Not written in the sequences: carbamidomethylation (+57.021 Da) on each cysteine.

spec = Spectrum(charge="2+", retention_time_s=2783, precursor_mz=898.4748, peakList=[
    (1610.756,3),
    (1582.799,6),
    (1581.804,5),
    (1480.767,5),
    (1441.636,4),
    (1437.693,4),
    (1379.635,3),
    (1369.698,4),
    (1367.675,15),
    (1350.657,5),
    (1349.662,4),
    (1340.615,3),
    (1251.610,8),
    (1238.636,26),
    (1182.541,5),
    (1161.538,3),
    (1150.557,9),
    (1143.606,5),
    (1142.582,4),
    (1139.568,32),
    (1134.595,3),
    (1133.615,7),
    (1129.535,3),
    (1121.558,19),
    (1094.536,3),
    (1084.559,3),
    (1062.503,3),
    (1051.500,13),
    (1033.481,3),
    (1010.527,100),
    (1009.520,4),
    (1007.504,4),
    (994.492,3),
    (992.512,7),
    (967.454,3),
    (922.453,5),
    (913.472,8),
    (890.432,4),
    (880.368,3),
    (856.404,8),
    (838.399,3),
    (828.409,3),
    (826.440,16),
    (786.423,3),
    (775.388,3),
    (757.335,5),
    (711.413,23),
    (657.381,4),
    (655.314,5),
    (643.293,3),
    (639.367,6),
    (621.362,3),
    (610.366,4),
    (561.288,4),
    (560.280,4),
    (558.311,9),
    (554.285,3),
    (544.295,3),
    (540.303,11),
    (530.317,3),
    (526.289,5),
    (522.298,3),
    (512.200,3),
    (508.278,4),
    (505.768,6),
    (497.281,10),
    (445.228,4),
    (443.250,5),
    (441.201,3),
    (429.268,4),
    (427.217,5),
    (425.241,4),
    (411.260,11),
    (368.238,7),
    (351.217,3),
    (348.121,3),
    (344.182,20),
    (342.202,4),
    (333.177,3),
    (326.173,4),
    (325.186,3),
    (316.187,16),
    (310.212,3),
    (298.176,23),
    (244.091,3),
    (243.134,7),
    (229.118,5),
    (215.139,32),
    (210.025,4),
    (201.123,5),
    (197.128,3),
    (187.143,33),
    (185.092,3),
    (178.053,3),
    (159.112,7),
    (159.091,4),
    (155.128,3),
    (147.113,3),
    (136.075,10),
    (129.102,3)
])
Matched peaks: 155.128: y1; 185.092: internal PS; 187.143: a2; 197.128: b2-H2O; 201.123: internal EV-CO; 215.139: b2; 229.118: internal EV; 243.134: internal LE; 244.091: internal EN; 298.176: b3-H2O; 316.187: b3; 326.173: internal VEP; 342.202: internal LEV; 344.182: internal TLE; 351.217: y3-NH3; 368.238: y3; 411.260: b4-H2O; 429.268: b4; 443.250: internal TLEV; 497.281: y4; 505.768: y9 2+; 530.317: a5; 540.303: b5-H2O; 558.311: b5; 561.288: y10-H2O 2+; 610.366: y5; 639.367: b6-H2O; 643.293: internal PSDTIE; 657.381: b6; 711.413: y6; 786.423: b7; 826.440: y7; 913.472: y8; 992.512: y9-H2O; 1010.527: y9; 1121.558: y10-H2O; 1139.568: y10; 1238.636: y11; 1349.662: y12-H2O; 1350.657: y12-NH3; 1367.675: y12; 1480.767: y13; 1581.804: y14; 1582.799: y14 isotope
Candidates:
- TITLEVEPSDTIENVK(+8)	99%
Modified residues: a heavy SILAC label on K16; Molecular formula: C71[13C]6H130N16[15N]2O30; Precursor error: +0.5 ppm; Bonds covered: 13 of 15; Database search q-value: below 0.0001; Stretches of unproven order: T1-I2, N14-V15

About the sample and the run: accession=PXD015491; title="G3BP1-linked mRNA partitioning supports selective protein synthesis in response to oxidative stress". Species of origin: Homo sapiens. The sample: strain: PC-3; material: cells; extract: streptavidin pull-down of APEX-biotinylated proteins; silac mix: light empty-vector APEX control and heavy APEX-G3BP1. Proteolysis: trypsin. Precursors were fragmented using HCD; instrument: Orbitrap Fusion Lumos.